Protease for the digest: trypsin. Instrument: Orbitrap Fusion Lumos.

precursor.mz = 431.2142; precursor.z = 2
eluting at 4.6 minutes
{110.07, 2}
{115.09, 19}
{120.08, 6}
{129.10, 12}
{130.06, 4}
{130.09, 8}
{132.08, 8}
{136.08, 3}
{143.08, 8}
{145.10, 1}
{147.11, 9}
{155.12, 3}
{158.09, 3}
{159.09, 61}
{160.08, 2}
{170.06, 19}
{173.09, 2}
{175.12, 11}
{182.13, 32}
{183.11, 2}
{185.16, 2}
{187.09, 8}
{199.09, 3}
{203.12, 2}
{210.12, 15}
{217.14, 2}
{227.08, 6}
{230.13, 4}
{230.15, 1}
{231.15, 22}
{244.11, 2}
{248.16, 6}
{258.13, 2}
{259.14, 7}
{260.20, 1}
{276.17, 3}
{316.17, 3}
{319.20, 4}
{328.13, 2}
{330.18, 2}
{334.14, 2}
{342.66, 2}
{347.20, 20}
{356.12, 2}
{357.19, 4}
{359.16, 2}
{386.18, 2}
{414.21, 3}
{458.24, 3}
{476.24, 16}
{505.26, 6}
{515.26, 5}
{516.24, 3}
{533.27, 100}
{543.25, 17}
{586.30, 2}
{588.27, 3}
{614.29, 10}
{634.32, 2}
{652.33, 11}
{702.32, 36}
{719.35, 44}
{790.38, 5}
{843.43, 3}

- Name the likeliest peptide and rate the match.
  AAWGEATR, very high

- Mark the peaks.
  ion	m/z
y5	533.27
Imm-W	159.09
y6	719.35
y6-17	702.32
y3	347.20
a2	115.09
y4	476.24
y1	175.12
b2	143.08
y2-17	259.14
y5-18	515.26
y7	790.38
y2	276.17
y5-17	516.24
y1-17	158.09
y4-18	458.24
y3-17	330.18
internal-GEAT	359.16
b4	386.18
internal-AT	173.09
internal-WG	244.11
internal-AT-28	145.10

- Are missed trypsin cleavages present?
  The peptide contains none.

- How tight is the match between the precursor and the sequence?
  The calculated m/z comes out at 431.2143, for an error of -0.3 ppm.

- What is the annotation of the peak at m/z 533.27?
  At m/z 533.27: y5, corresponding to the last 5 residues (GEATR), charge 1+.